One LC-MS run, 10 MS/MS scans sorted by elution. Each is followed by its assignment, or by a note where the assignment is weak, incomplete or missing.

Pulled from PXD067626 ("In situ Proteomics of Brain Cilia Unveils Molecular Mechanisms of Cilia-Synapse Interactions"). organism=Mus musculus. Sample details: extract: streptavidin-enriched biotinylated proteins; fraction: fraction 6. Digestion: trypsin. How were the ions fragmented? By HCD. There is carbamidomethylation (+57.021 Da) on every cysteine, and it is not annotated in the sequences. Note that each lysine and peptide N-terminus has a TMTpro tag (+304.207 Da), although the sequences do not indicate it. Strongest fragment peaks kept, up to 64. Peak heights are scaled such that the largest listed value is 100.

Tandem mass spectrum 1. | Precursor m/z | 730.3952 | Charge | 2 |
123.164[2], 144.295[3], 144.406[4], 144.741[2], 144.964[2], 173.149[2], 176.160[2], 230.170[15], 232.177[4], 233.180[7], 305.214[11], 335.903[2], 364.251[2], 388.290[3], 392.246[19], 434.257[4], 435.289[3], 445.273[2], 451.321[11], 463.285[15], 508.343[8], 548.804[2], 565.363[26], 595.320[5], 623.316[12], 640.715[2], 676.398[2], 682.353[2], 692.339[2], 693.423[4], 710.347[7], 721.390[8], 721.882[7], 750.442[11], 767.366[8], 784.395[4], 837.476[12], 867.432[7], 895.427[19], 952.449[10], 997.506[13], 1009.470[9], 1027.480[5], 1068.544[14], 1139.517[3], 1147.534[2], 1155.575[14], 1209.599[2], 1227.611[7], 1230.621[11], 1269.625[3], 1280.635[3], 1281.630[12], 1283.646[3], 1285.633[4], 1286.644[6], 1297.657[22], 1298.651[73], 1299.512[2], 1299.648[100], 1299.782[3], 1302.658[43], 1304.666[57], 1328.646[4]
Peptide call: SACSGQGGK (prob. 99%)
Monoisotopic mass: 1458.7746 Da
Error: +0.8 ppm
Bond coverage: 8 of 8
Residues whose order the peaks leave open: none
Interpreted peaks:
- y1, 451.321
- y2, 508.343
- y3, 565.363
- y4, 693.423
- y5, 750.442
- y6, 837.476
- y7, 997.506
- y8, 1068.544
- b1, 392.246
- b2, 463.285
- b3, 623.316
- b4, 710.347
- b5, 767.366
- b6, 895.427
- b7, 952.449
- b8, 1009.470
- y4-NH3, 676.398
- b2-H2O, 445.273
- b4-H2O, 692.339
- a1, 364.251
- a2, 435.289
- a3, 595.320
- a4, 682.353
- a6, 867.432
- precursor-H2O++, 721.390
- precursor-NH3++, 721.882
- tag ion, 305.214

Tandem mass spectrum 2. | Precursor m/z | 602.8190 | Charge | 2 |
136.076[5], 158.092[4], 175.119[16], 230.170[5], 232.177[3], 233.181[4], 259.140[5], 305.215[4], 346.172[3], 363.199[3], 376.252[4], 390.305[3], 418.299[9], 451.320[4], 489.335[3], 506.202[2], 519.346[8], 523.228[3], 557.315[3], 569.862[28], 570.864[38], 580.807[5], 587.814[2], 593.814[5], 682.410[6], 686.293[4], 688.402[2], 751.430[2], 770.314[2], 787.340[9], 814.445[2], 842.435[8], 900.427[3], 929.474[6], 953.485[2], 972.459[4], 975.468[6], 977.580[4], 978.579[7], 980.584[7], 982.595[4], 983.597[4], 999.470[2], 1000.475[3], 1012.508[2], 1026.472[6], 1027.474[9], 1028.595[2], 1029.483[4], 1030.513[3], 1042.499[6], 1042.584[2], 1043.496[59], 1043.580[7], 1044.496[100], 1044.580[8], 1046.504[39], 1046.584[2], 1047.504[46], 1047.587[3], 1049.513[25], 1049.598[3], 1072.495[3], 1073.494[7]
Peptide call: LTYCSTR (prob. 99%)
Monoisotopic mass: 1203.6242 Da
Error: -0.7 ppm
Bond coverage: 6 of 6
Residues whose order the peaks leave open: none
Interpreted peaks:
- y1, 175.119
- y3, 363.199
- y4, 523.228
- y5, 686.293
- y6, 787.340
- b1, 418.299
- b2, 519.346
- b3, 682.410
- b4, 842.435
- b5, 929.474
- b6, 1030.513
- y1-NH3, 158.092
- y2-NH3, 259.140
- y3-NH3, 346.172
- y4-NH3, 506.202
- y6-NH3, 770.314
- b6-H2O, 1012.508
- a1, 390.305
- a4, 814.445
- precursor-H2O++, 593.814
- Imm-Y, 136.076
- tag ion, 305.215

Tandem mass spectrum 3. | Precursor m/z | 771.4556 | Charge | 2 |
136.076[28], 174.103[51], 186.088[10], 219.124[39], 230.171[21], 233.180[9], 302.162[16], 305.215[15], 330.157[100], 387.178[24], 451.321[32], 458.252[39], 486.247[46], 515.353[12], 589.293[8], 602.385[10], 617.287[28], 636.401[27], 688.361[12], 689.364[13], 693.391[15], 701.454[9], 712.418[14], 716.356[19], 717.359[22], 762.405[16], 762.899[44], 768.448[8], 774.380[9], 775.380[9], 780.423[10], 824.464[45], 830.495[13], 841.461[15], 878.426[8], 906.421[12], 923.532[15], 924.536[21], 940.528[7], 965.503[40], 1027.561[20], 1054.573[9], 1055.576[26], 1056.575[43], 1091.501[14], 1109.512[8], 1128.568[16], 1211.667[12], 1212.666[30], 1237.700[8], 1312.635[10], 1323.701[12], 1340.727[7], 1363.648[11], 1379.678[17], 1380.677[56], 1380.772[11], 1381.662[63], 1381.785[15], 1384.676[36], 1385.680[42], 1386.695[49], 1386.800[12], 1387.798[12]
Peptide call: PISVESSSK (prob. 80%)
Interpreted peaks:
- y1, 451.321
- y4, 712.418
- y5, 841.461
- y6, 940.528
- y7, 1027.561
- b2, 515.353
- b3, 602.385
- b4, 701.454
- b5, 830.495
- tag ion, 305.215

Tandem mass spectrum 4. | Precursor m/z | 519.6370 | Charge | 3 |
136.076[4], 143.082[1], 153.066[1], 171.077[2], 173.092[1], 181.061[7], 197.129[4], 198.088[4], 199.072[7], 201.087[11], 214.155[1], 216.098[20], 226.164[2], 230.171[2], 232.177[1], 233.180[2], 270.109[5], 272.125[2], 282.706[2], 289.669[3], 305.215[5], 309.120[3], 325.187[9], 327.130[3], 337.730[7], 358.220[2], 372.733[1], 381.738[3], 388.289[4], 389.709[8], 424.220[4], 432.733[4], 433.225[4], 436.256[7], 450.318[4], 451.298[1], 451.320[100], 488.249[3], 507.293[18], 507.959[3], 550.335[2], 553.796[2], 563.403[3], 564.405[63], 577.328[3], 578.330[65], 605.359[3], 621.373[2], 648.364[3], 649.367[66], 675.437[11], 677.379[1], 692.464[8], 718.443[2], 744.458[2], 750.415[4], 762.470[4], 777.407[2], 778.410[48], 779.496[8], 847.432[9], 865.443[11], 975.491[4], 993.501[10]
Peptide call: MAAAESQLK (prob. 99%)
Monoisotopic mass: 1555.8889 Da
Error: +0.2 ppm
Bond coverage: 8 of 8
Residues whose order the peaks leave open: none
Interpreted peaks:
- y1, 451.320
- y1++, 226.164
- y2, 564.405
- y2++, 282.706
- y3, 692.464
- y4, 779.496
- b1, 436.256
- b2, 507.293
- b3, 578.330
- b4, 649.367
- b5, 778.410
- b6, 865.443
- b7, 993.501
- y3-NH3, 675.437
- y4-NH3, 762.470
- y4-NH3++, 381.738
- b6-H2O, 847.432
- b7-H2O, 975.491
- a3, 550.335
- a4, 621.373
- a5, 750.415
- internal-AA, 143.082
- internal-AE-CO, 173.092
- internal-SQ-H2O, 198.088
- internal-AE, 201.087
- internal-SQ, 216.098
- internal-AAE, 272.125
- tag ion, 305.215

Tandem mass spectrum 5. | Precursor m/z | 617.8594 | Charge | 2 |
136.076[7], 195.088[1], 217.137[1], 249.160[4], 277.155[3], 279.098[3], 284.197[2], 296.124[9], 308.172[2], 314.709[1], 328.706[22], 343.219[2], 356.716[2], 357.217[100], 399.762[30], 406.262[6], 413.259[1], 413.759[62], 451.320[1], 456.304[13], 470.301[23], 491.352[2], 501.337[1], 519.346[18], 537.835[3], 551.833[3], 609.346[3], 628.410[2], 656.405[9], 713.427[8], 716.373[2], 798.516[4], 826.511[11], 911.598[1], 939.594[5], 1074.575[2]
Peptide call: TIHGLIYN (prob. 99%)
Monoisotopic mass: 1233.7042 Da
Error: +0.0 ppm
Bond coverage: 7 of 7
Residues whose order the peaks leave open: none
Interpreted peaks:
- y2, 296.124
- y6, 716.373
- b1, 406.262
- b2, 519.346
- b3, 656.405
- b4, 713.427
- b4++, 357.217
- b5, 826.511
- b5++, 413.759
- b6, 939.594
- b6++, 470.301
- b7++, 551.833
- y2-NH3, 279.098
- b2-H2O, 501.337
- a2, 491.352
- a3, 628.410
- a5, 798.516
- a6, 911.598
- precursor-NH3++, 609.346
- internal-HG, 195.088
- internal-IY-CO, 249.160
- internal-IY, 277.155
- internal-GLI, 284.197
- internal-IHG, 308.172
- Imm-Y, 136.076

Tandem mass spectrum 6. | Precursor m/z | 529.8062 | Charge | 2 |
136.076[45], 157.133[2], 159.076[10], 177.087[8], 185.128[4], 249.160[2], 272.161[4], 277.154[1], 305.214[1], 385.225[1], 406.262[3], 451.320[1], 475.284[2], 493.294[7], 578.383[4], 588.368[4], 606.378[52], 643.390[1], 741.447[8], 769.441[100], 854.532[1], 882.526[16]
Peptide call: TSLYLAS (prob. 98%)
Monoisotopic mass: 1057.5980 Da
Error: -0.2 ppm
Bond coverage: 5 of 6
Residues whose order the peaks leave open: A6-S7
Interpreted peaks:
- y2, 177.087
- b1, 406.262
- b2, 493.294
- b3, 606.378
- b4, 769.441
- b5, 882.526
- y2-H2O, 159.076
- y3-H2O, 272.161
- b2-H2O, 475.284
- b3-H2O, 588.368
- a3, 578.383
- a4, 741.447
- a5, 854.532
- internal-LA-CO, 157.133
- internal-LA, 185.128
- internal-LY-CO, 249.160
- internal-LY, 277.154
- Imm-Y, 136.076
- tag ion, 305.214

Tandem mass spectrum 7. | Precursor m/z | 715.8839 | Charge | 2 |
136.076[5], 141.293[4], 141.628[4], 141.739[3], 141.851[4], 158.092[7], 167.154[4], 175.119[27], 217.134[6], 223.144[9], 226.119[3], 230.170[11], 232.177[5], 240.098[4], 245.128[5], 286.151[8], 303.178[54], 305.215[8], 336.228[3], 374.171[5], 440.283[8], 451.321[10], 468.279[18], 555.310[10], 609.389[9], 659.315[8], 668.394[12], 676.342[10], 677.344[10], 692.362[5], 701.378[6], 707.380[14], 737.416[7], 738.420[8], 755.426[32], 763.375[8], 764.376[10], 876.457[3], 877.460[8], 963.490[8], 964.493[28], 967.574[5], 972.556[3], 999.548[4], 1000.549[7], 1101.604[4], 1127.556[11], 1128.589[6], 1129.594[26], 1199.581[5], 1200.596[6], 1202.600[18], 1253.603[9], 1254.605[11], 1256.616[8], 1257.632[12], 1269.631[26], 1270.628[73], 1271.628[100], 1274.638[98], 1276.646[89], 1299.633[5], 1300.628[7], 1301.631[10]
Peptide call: YSLSPFEQR (prob. 99%)
Monoisotopic mass: 1429.7526 Da
Error: +0.4 ppm
Bond coverage: 7 of 8
Residues whose order the peaks leave open: P5-F6
Interpreted peaks:
- y1, 175.119
- y2, 303.178
- y5, 676.342
- y6, 763.375
- y7, 876.457
- y8, 963.490
- b1, 468.279
- b2, 555.310
- b3, 668.394
- b4, 755.426
- b6, 999.548
- b7, 1128.589
- y1-NH3, 158.092
- y2-NH3, 286.151
- y5-NH3, 659.315
- b4-H2O, 737.416
- a1, 440.283
- internal-PFE, 374.171
- Imm-Y, 136.076
- tag ion, 305.215

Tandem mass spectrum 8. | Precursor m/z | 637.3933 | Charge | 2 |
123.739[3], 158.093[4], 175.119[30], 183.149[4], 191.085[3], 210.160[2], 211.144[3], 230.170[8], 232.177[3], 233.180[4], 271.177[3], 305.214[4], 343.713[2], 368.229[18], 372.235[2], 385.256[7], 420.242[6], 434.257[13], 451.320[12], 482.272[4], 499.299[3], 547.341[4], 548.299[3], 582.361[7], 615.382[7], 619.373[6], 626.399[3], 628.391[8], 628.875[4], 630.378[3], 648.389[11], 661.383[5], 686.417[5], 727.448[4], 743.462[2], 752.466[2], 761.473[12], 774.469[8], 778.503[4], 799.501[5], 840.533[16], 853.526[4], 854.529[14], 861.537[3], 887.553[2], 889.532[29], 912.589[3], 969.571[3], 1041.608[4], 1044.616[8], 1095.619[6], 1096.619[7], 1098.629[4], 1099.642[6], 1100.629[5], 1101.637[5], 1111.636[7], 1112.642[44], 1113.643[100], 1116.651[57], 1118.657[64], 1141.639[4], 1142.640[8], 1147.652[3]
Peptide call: ELTLQPLR (prob. 99%)
Monoisotopic mass: 1272.7726 Da
Error: -0.5 ppm
Bond coverage: 6 of 7
Residues whose order the peaks leave open: P6-L7
Interpreted peaks:
- y1, 175.119
- y3, 385.256
- y5, 626.399
- y6, 727.448
- y7, 840.533
- b1, 434.257
- b2, 547.341
- b3, 648.389
- b4, 761.473
- b5, 889.532
- y1-NH3, 158.093
- y2-NH3, 271.177
- y3-NH3, 368.229
- b3-H2O, 630.378
- b4-H2O, 743.462
- a5, 861.537
- precursor-H2O++, 628.391
- precursor-NH3++, 628.875
- tag ion, 305.214

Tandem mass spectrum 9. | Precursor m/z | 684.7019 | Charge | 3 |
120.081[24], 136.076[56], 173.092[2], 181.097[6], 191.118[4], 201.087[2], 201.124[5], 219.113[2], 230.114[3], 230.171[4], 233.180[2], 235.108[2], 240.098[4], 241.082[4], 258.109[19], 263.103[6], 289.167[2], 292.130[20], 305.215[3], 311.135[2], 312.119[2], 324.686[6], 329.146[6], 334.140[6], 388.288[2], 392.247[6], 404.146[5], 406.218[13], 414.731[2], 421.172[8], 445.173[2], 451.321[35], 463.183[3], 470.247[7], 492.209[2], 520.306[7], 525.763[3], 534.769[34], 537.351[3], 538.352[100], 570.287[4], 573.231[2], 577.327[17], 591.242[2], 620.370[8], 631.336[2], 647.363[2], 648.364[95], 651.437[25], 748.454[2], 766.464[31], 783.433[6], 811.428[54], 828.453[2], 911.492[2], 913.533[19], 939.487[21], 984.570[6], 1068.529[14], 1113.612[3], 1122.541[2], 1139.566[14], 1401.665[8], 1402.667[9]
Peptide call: SQGAYQEAFDISK (prob. 99%)
Monoisotopic mass: 2051.0821 Da
Error: +0.9 ppm
Bond coverage: 12 of 12
Residues whose order the peaks leave open: none
Interpreted peaks:
- y1, 451.321
- y2, 538.352
- y3, 651.437
- y4, 766.464
- y5, 913.533
- y6, 984.570
- y7, 1113.612
- b1, 392.247
- b2, 520.306
- b3, 577.327
- b4, 648.364
- b5, 811.428
- b6, 939.487
- b7, 1068.529
- b8, 1139.566
- b10, 1401.665
- y4-H2O, 748.454
- b4-NH3, 631.336
- b8-NH3, 1122.541
- a4, 620.370
- a5, 783.433
- a6, 911.492
- internal-EA-CO, 173.092
- internal-AF-CO, 191.118
- internal-EA, 201.087
- internal-IS, 201.124
- internal-AF, 219.113
- internal-QE-CO, 230.114
- internal-AY, 235.108
- internal-QE-H2O, 240.098
- internal-QE, 258.109
- internal-FD, 263.103
- internal-YQ, 292.130
- internal-QEA-H2O, 311.135
- internal-QEA, 329.146
- internal-AFD, 334.140
- internal-YQE, 421.172
- internal-EAFD, 463.183
- internal-AYQE, 492.209
- Imm-F, 120.081
- Imm-Y, 136.076
- tag ion, 305.215
- b10 13C, 1402.667

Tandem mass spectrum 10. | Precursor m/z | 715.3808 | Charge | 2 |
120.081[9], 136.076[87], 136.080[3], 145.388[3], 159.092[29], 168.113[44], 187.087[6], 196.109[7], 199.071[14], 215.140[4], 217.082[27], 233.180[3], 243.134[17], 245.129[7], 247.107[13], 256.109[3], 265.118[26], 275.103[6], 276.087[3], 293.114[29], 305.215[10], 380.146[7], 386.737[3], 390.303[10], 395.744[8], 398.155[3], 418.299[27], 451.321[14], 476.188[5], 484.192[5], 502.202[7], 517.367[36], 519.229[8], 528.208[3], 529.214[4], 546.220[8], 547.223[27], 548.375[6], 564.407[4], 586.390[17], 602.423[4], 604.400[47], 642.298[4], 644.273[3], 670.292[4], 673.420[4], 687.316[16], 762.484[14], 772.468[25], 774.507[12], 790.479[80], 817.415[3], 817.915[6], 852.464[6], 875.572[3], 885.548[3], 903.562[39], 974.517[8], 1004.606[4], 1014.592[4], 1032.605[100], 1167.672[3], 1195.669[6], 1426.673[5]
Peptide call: IVSWLEYES (prob. 99%)
Monoisotopic mass: 1428.7461 Da
Error: +0.6 ppm
Bond coverage: 7 of 8
Residues whose order the peaks leave open: E8-S9
Interpreted peaks:
- y3, 398.155
- b1, 418.299
- b2, 517.367
- b3, 604.400
- b4, 790.479
- b5, 903.562
- b6, 1032.605
- b7, 1195.669
- y2-H2O, 217.082
- y3-H2O, 380.146
- b3-H2O, 586.390
- b4-H2O, 772.468
- b5-H2O, 885.548
- b6-H2O, 1014.592
- a1, 390.303
- a4, 762.484
- a5, 875.572
- a6, 1004.606
- a7, 1167.672
- internal-LE-CO, 215.140
- internal-LE, 243.134
- internal-EY-CO, 265.118
- internal-EY-H2O, 275.103
- internal-EY, 293.114
- Imm-Y, 136.076
- Imm-W, 159.092
- tag ion, 305.215